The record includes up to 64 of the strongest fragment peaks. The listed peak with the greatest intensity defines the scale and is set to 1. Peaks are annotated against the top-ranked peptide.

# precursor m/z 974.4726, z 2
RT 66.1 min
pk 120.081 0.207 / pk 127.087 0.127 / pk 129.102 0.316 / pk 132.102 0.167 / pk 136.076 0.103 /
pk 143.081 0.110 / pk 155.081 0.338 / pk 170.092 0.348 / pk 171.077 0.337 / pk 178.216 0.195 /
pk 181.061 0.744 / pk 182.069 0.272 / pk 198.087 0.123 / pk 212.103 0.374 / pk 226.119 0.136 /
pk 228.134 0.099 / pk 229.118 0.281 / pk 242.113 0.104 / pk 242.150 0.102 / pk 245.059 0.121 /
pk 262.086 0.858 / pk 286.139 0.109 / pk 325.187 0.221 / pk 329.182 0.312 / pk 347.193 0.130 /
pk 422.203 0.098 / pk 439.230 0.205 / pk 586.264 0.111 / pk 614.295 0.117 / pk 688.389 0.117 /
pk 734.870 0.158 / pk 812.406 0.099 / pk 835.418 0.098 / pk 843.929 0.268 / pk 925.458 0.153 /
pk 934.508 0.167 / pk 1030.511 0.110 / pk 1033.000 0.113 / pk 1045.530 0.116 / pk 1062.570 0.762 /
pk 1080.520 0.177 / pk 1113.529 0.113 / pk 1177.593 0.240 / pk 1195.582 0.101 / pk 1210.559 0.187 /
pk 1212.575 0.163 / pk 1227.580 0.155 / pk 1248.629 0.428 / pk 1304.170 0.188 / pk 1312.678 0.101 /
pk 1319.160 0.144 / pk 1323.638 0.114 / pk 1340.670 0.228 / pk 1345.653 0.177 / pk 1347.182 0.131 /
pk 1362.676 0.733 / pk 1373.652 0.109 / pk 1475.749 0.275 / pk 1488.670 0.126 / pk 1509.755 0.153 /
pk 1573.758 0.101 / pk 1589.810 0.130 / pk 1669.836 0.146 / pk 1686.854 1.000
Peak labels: 120.081 (immonium F) | 132.102 (y1) | 198.087 (b2-CH4SO) | 212.103 (int(PN)) | 228.134 (int(NL)) | 242.150 (int(IQ)) | 245.059 (b2-NH3) | 262.086 (b2) | 325.187 (int(PNL)) | 329.182 (y3-H2O) | 347.193 (y3) | 439.230 (int(PNLN)) | 586.264 (b5) | 835.418 (y15-NH3²⁺) | 843.929 (y15²⁺) | 934.508 (y8) | 1062.570 (y9) | 1177.593 (y10) | 1248.629 (y11) | 1345.653 (y12-NH3) | 1362.676 (y12) | 1475.749 (y13) | 1488.670 (b13) | 1589.810 (y14) | 1669.836 (y15-NH3) | 1686.854 (y15)
Match: NM[+15.9949]PNLNADQRNGFIQSL
Assignment confidence: 99%
Mods: oxidation on M2; Theoretical neutral mass: 1946.9269 Da; Bond coverage: 11 of 16; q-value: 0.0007; Organism: Staphylococcus aureus; Residues the ladder does not order: N1-M2, R10-F13, Q15-S16

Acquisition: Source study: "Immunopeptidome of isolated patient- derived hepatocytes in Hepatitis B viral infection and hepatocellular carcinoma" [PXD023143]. Species of origin: Homo sapiens. The sample: extract: HLA-I bound peptides (immunoprecipitation). Which protease was used? None; the peptides were measured undigested. Instrument and fragmentation method: Orbitrap Fusion Lumos, HCD.